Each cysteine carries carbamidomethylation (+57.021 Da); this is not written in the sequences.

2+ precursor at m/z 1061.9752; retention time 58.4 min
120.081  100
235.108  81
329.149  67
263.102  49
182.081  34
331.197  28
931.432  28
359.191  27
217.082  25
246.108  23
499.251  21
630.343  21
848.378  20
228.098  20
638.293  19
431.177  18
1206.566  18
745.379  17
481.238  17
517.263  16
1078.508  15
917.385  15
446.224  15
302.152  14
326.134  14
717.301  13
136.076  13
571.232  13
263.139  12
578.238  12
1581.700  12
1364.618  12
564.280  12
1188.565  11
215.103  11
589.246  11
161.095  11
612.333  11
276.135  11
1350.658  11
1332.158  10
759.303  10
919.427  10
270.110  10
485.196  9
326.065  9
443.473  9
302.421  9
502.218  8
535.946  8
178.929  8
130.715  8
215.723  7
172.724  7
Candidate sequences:
1) TSGISALDGEFQSASEVDFY (very strong, 99%)
Elemental formula: C93H135N21O36 | Matched intensity: 70% | Cleavages seen: 12 of 19 | Protein match: Eukaryotic translation initiation factor 3 subunit L (EIF3L, Q9Y262) | Protein positions: 503-522
Interpreted peaks:
Imm-F: 120.081
Imm-Y: 136.076
a2: 161.095
y1: 182.081
int(VD): 215.103
int(SE): 217.082
b3-H2O: 228.098
int(DF-CO): 235.108
b3: 246.108
int(DF): 263.102
int(FQ): 276.135
y2: 329.149
a4: 331.197
b4: 359.191
int(SEVD): 431.177
b5: 446.224
b6-H2O: 499.251
b6: 517.263
b7-H2O: 612.333
b7: 630.343
b8: 745.379
y8: 917.385
b10: 931.432
b11: 1078.508
b12-H2O: 1188.565
b12: 1206.566
b14: 1364.618

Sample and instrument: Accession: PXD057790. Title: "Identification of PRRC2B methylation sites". The sample was taken from Homo sapiens. Conditions of this sample: strain: HEK 293T; extract: chymotrypsin digest. The proteins were cleaved with chymotrypsin. Mass spectrometer Q Exactive, fragmentation HCD.